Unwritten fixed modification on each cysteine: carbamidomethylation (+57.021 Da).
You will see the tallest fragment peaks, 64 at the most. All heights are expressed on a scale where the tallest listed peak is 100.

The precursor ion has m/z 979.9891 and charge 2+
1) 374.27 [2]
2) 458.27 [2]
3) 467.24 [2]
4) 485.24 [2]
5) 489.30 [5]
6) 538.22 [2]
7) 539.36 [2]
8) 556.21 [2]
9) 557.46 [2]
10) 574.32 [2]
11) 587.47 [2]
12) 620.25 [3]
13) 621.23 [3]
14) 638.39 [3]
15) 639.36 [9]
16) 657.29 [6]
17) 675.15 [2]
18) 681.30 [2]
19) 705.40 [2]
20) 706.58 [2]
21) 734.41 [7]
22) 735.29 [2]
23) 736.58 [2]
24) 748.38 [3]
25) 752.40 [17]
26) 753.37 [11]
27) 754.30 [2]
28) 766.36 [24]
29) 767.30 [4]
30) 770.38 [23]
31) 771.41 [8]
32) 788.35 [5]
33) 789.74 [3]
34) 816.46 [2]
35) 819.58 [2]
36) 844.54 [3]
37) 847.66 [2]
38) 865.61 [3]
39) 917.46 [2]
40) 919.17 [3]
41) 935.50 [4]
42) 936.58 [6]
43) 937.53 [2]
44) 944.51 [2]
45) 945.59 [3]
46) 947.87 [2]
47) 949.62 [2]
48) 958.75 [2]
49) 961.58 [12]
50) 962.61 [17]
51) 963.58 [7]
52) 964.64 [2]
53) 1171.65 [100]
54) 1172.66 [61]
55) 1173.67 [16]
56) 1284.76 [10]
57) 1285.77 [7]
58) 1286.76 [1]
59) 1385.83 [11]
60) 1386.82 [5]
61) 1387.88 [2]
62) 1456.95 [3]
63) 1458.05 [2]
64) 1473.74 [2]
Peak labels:
458.27  y(4)
587.47  y(5)
844.54  y(7)
1171.65  y(10)
1284.76  y(11)
1385.83  y(12)
1456.95  y(13)
574.32  b(7)
788.35  b(9)
485.24  b(6)-H2O
556.21  b(7)-H2O
657.29  b(8)-H2O
770.38  b(9)-H2O or y(14)-H2O++
1172.66  y(10) isotope
1285.77  y(11) isotope
1386.82  y(12) isotope
1458.05  y(13) isotope
First choice: EGGSATATIPTEQEEAVLR (confidence 90%)
Modified residues: none; Elemental formula: C81H135N23O33; Precursor error: +2.2 ppm; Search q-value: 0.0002; Species: Myxococcus xanthus

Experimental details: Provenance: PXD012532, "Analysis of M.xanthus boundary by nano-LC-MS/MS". The sample material stems from Myxococcus xanthus DK 1622. Conditions of this sample: strain: DK1622; material: colony cells from interaction zone; medium: CTT agar (1.5%); pairing: wild type with wild type (non-boundary); genotype: wild type. Enzymatic digestion was performed using trypsin. The mass spectrometer used was LTQ Orbitrap Velos, with CID as the fragmentation method. Fragment m/z values are accurate only to about 0.5.